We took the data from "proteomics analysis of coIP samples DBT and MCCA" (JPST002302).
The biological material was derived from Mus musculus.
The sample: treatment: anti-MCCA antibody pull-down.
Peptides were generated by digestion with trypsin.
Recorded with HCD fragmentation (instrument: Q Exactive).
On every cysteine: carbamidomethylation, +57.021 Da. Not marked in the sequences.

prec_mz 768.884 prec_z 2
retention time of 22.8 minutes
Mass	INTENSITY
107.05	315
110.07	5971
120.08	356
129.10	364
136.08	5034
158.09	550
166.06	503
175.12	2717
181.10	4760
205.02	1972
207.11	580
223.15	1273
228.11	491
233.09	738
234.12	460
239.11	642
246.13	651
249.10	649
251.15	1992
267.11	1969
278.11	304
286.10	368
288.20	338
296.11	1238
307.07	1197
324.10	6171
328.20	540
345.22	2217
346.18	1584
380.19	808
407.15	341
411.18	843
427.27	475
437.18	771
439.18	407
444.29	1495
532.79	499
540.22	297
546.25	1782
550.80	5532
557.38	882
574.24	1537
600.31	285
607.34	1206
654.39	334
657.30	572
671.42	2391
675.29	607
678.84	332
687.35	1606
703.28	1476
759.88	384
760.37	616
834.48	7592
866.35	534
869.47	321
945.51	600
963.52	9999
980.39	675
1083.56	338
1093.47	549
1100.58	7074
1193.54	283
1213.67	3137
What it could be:
1. YCLHQ(deam)YNIVGLR (confident)
Modified residues: deamidation on Q5 | Chemical formula: C69H105N19O19S | Theoretical neutral mass: 1535.7555 Da | Explained intensity: 82% | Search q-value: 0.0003 | Protein match: Methylcrotonoyl-CoA carboxylase subunit alpha, mitochondrial (Mccc1, Q99MR8) | Position in protein: 449-460
Peak labels:
y1 175.12
y2 288.20
y3 345.22
y4 444.29
y5 557.38
y6 671.42
y7 834.48
y8 963.52
y9 1100.58
y9++ 550.80
y10 1213.67
y10++ 607.34
y11++ 687.35
b2 324.10
b3 437.18
b4 574.24
b5 703.28
b6 866.35
b7 980.39
b8 1093.47
y1-NH3 158.09
y3-NH3 328.20
y4-NH3 427.27
y6-NH3 654.39
y9-NH3 1083.56
y11-NH3++ 678.84
a2 296.11
a4 546.25
a5 675.29
precursor-H2O++ 759.88
precursor-NH3++ 760.37
internal LH-CO 223.15
internal HQ(deam)-CO 239.11
internal LH 251.15
internal HQ(deam) 267.11
internal YN 278.11
internal LHQ(deam) 380.19
internal Q(deam)YN 407.15
internal CLH 411.18
internal CLHQ(deam) 540.22
imm H 110.07
imm Y 136.08